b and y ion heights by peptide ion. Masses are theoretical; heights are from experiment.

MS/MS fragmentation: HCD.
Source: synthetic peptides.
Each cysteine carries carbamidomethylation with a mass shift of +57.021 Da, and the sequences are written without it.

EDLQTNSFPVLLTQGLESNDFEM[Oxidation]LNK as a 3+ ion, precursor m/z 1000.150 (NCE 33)
147.113 46 y1
245.077 50 b2
261.156 42 y2
358.161 24 b3
374.240 36 y3
486.219 20 b4
521.275 42 y4
587.267 19 b5
650.318 25 y5
701.310 16 b6
797.386 32 y6
912.413 25 y7
935.411 39 b8
1026.456 51 y8
1113.488 100 y9
1131.532 30 b10
1242.531 86 y10
1355.615 22 y11
1412.636 84 y12
1641.742 22 y14

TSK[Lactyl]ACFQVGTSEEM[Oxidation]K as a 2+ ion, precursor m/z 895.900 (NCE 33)
147.113 28 y1
294.148 17 y2
389.203 32 b3
423.191 17 y3
460.240 25 b4
639.265 16 y5
740.313 15 y6
797.335 100 y7
822.848 61 b14(2+)
896.403 80 y8
1024.462 26 y9
1171.530 42 y10

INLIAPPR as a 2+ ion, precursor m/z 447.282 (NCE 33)
175.119 12 y1
228.134 81 b2
272.172 5 y2
341.218 22 b3
369.224 32 y3
440.262 100 y4
553.346 70 y5
666.430 51 y6
780.473 22 y7

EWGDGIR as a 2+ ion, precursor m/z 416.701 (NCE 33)
175.119 100 y1
288.203 13 y2
345.224 33 y3
460.251 5 y4
517.273 39 y5
703.352 2 y6

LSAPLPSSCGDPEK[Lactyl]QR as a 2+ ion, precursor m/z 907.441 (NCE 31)
175.119 16 y1
201.123 5 b2
272.160 4 b3
303.178 11 y2
369.213 21 b4
482.297 8 b5
503.294 9 y3
574.754 3 y9(2+)
579.350 1 b6
632.336 1 y4
729.389 100 y5
771.865 1 y13(2+)
820.385 1 b15(2+)
844.416 21 y6
901.437 12 y7
970.466 1 b10

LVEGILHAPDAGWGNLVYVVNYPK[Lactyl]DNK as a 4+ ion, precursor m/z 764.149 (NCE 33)
147.113 7 y1
213.160 24 b2
261.156 11 y2
337.179 5 y5(2+)
342.202 5 b3
376.183 9 y3
399.224 5 b4
418.711 2 y6(2+)
512.308 4 b5
525.267 1 y8(2+)
576.299 4 y4
587.317 4 b12(2+)
656.333 11 y10(2+)
673.352 100 y5
680.356 9 b13(2+)
708.867 15 b14(2+)
762.451 5 b7
765.889 35 b15(2+)
822.431 40 b16(2+)
833.488 10 b8
836.415 28 y6
871.965 3 b17(2+)
950.458 40 y7
1045.568 4 b10
1049.526 37 y8
1116.605 7 b11
1148.595 17 y9
1173.626 19 b12
1311.658 30 y10
1359.706 4 b13
1410.726 4 y11
1416.727 6 b14
1530.770 8 b15

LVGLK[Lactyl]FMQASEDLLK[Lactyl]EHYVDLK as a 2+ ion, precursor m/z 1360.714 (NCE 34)
147.113 27 y1
213.160 37 b2
260.197 43 y2
270.181 100 b3
375.224 23 y3
383.265 17 b4
474.292 25 y4
583.381 20 b5
637.356 38 y5
730.450 18 b6
774.414 70 y6
861.490 6 b7
903.457 42 y7
1060.586 5 b9
1103.573 39 y8
1216.657 14 y9
1329.741 28 y10
1391.688 5 b12
1444.768 17 y11
1573.811 11 y12
1660.843 40 y13
1731.880 36 y14
1859.938 11 y15
1990.979 16 y16

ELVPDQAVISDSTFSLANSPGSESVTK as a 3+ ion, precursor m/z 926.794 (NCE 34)
147.113 44 y1
243.134 71 b2
248.160 16 y2
342.202 14 b3
347.229 37 y3
434.261 18 y4
638.823 10 y13(2+)
682.341 13 b6
753.378 10 b7
804.410 100 y8
806.397 15 y16(2+)
852.446 19 b8
891.442 43 y9
1005.485 64 y10
1076.522 72 y11
1276.638 34 y13

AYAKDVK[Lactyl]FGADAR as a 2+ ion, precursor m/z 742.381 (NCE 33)
175.119 15 y1
235.108 11 b2
246.156 84 y2
361.183 10 y3
432.220 4 y4
468.251 2 y8(2+)
489.242 46 y5
562.293 2 b10(2+)
636.310 74 y6
836.426 80 y7
935.495 50 y8
1050.521 100 y9
1052.541 14 b9

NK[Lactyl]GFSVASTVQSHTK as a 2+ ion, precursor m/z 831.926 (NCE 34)
147.113 4 y1
248.160 7 y2
315.166 100 b2
372.188 35 b3
385.219 13 y3
472.251 16 y4
519.256 8 b4
600.310 13 y5
606.288 5 b5
699.378 9 y6
774.904 4 y14(2+)
776.394 2 b7
800.426 14 y7
887.458 35 y8
958.495 63 y9
1057.564 23 y10
1144.596 49 y11
1291.664 15 y12
1348.686 71 y13

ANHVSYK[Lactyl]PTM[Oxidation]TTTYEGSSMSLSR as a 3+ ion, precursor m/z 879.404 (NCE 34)
175.119 100 y1
186.087 17 b2
323.146 30 b3
375.235 19 y3
422.215 71 b4
462.267 24 y4

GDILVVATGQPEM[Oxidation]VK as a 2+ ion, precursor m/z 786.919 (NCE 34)
147.113 8 y1
173.056 5 b2
246.181 4 y2
286.140 100 b3
393.217 13 y3
399.224 59 b4
498.292 36 b5
597.361 5 b6
619.312 88 y5
804.392 28 y7
905.440 30 y8
976.477 44 y9
1075.545 50 y10
1174.614 16 y11

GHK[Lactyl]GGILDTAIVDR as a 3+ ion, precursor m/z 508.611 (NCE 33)
175.119 100 y1
195.088 22 b2
195.111 8 y3(2+)
290.146 17 y2
389.214 89 y3
395.204 24 b3
395.209 24 y7(2+)
502.298 86 y4
509.247 44 b5
573.336 52 y5
622.331 68 b6
674.383 29 y6
735.415 14 b7
789.410 27 y7
850.442 10 b8
1022.527 5 b10

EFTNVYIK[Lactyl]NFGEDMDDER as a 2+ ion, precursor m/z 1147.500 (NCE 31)
175.119 40 y1
277.118 35 b2
304.162 77 y2
378.166 27 b3
419.188 32 y3
492.209 18 b4
534.215 15 y4
591.277 57 b5
665.256 24 y5
693.340 6 b11(2+)
714.291 13 y11(2+)
754.341 27 b6
770.833 3 y12(2+)
780.283 30 y6
815.375 3 b13(2+)
852.365 1 y13(2+)
867.425 5 b7
909.325 18 y7
966.347 60 y8
1067.541 3 b8
1113.415 62 y9
1181.584 11 b9
1227.458 81 y10
1328.652 4 b10
1427.574 100 y11
1540.658 19 y12
1703.722 65 y13
1802.790 5 y14
1916.833 4 y15